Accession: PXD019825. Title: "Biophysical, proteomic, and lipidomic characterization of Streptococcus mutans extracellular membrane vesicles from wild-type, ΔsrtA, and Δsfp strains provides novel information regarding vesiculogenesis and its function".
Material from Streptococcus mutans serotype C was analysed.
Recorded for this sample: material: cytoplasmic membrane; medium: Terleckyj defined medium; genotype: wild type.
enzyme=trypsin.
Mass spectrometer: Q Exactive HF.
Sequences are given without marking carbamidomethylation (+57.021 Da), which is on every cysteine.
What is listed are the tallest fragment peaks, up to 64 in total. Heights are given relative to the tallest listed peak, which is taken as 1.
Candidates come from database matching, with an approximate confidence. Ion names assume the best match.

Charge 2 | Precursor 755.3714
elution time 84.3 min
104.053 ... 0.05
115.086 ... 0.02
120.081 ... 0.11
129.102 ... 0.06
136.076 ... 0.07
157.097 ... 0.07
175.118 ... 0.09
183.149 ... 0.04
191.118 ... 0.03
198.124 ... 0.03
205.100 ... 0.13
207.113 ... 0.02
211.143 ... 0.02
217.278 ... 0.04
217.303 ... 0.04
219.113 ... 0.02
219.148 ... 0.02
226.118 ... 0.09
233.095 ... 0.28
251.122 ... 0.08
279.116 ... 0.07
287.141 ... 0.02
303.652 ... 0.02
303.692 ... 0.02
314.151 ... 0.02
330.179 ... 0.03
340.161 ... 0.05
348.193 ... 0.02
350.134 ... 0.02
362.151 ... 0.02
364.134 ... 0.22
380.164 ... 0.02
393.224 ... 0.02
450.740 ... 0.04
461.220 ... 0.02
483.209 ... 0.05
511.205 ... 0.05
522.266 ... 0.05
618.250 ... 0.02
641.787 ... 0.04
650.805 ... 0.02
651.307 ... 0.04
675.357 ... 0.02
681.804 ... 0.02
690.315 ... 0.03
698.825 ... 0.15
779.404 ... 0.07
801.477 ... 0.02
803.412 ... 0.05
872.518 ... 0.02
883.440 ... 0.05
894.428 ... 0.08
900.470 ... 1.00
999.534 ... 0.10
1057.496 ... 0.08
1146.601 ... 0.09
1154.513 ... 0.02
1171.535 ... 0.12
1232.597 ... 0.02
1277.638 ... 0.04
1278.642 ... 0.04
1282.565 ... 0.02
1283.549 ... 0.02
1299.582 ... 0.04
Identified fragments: 175.118 -> y1 +R; 675.357 -> y6; 803.412 -> y8 +GA; 900.470 -> y9 +P; 450.740 -> y9++; 999.534 -> y10 +V; 1146.601 -> y11 +F; 1277.638 -> y12 +M; 233.095 -> b2 +TM; 364.134 -> b3 +M; 511.205 -> b4 +F; 883.440 -> y9-NH3; 205.100 -> a2; 483.209 -> a4; 226.118 -> internal PGA; 251.122 -> internal MF-CO; 279.116 -> internal MF; 340.161 -> internal PGAN; 104.053 -> immonium M; 120.081 -> immonium F; 1278.642 -> y12 isotope
Suggested sequence: TMMFVPGANAAMLR, probability 99%
Elemental formula: C65H108N18O17S3 | Theoretical neutral mass: 1508.7302 Da | Intensity explained: 63% | Cleavages seen: 7 of 13 | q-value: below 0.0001 | Species: Streptococcus mutans